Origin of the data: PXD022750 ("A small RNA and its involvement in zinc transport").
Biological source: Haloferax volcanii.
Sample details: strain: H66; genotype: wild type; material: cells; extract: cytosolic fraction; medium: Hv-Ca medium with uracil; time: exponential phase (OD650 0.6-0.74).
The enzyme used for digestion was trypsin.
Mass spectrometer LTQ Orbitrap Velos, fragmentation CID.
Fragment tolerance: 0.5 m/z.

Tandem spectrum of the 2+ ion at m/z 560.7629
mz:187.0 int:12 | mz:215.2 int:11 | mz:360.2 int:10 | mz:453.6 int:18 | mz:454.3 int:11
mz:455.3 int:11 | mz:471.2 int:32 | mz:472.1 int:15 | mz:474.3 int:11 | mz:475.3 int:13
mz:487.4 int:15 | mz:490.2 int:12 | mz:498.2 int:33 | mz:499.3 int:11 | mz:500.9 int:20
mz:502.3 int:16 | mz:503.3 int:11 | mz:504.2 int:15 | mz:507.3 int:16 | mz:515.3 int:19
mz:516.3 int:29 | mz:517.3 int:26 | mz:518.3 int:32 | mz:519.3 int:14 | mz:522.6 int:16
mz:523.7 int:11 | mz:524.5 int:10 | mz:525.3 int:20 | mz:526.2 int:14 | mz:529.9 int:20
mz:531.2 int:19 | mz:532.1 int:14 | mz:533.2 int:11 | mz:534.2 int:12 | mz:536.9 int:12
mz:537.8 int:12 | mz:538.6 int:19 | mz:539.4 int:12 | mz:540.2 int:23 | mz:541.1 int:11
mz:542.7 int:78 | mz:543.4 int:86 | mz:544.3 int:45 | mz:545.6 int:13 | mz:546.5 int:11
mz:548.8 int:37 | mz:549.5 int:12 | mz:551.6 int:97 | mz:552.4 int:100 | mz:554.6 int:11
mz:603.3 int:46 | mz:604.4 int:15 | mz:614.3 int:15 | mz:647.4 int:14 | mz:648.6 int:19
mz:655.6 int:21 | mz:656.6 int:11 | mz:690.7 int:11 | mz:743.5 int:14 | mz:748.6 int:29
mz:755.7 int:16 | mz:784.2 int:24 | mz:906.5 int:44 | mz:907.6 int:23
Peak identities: 187.0 = b2 or y2, 474.3 = y5, 518.3 = b5, 519.3 = b5 iso1, 551.6 = precursor-H2O++, 603.3 = y6, 604.4 = y6 iso1, 647.4 = b6
Matches: {"ADFAIETGEAP": "fairly high, 90%"}
Calculated mass: 1119.5084 Da
Backbone bonds with an ion: 2 of 10
Order not fixed by the main ion series: A1-I5, T7-P11